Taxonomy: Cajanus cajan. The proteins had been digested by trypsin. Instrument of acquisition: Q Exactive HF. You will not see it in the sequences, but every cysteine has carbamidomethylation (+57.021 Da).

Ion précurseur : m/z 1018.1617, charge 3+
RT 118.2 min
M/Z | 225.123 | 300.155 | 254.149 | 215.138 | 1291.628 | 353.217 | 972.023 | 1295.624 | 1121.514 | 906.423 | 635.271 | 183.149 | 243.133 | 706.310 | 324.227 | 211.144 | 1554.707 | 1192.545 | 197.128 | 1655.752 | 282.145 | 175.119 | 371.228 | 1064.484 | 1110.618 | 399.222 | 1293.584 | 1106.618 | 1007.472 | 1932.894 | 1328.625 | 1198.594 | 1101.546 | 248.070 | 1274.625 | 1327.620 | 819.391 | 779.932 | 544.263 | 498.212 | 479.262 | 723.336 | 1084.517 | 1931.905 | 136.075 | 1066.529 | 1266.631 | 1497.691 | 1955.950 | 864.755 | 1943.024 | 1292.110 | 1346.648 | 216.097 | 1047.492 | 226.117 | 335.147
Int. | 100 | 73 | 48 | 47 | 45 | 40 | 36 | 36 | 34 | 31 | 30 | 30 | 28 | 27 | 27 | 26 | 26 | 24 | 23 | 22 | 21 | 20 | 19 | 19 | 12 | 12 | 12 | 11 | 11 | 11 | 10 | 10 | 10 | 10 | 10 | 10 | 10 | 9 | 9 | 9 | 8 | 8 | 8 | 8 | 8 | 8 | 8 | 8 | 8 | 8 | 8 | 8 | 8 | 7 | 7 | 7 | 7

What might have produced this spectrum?
ELGVPIIM[+15.9949]HDYLTGGFTANTSLAHYCR
Probability correct: 0.99
Close rivals: -

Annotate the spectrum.
175.119 = y1 | 335.147 = y2 | 498.212 = y3 | 635.271 = y4 | 706.310 = y5 | 819.391 = y6 | 906.423 = y7 | 1007.472 = y8 | 1121.514 = y9 | 1192.545 = y10 | 1497.691 = y13 | 1554.707 = y14 | 1655.752 = y15 | 1931.905 = y17 | 1327.620 = y23++ | 243.133 = b2 | 300.155 = b3 | 399.222 = b4 | 1295.624 = y23-CH4SO++ | 225.123 = b2-H2O | 282.145 = b3-H2O | 215.138 = a2 | 371.228 = a4 | 183.149 = int. PI-CO | 197.128 = int. VP | 211.144 = int. PI | 216.097 = int. NT | 254.149 = int. GVP | 324.227 = int. PII | 136.075 = Imm-Y | 1932.894 = y17 13C

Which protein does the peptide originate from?
Ribulose bisphosphate carboxylase large chain (rbcL, O63094), residues 259 to 285.

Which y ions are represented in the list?
y1, y2, y3, y4, y5, y6, y7, y8, y9, y10, y13, y14, y15, y17 and y23.

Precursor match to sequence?
Compared with the calculated m/z (1018.1600), the error amounts to +1.6 ppm.

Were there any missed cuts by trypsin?
Missed sites: 0.